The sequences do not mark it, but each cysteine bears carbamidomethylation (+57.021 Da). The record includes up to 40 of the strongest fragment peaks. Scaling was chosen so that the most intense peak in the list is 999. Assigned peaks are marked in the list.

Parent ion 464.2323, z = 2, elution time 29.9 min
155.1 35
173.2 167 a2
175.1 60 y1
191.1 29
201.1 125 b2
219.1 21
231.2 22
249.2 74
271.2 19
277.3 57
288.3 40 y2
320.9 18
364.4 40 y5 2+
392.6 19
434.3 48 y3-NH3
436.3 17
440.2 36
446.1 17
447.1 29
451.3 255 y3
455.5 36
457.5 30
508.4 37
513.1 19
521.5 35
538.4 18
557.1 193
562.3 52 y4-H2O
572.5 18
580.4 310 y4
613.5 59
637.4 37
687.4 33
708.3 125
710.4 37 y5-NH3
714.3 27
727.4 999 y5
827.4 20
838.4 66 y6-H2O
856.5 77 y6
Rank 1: AEFEYLR
Conf.: 99%
Modifications: none
Formula: C43H62N10O13
Precursor error: +0.3 ppm
Matched intensity: 68%
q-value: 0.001
Precursor neutral mass: 926.450 Da
Residues whose order the peaks leave open: none

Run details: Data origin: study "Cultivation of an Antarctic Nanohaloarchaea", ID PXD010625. Experimental condition: run type: fraction series; organism: Candidatus Nanohaloarchaeum antarcticus with Halorubrum lacusprofundi (enrichment co-culture); material: cells (whole cell protein extract); extract: SDS-PAGE gel slice, in-gel trypsin digest; fraction: gel slice below 52 kDa. The digest was prepared with trypsin. The mass spectrometer used for acquisition was Orbitrap Fusion Lumos. MS2 resolution: low (0.5 m/z tolerance).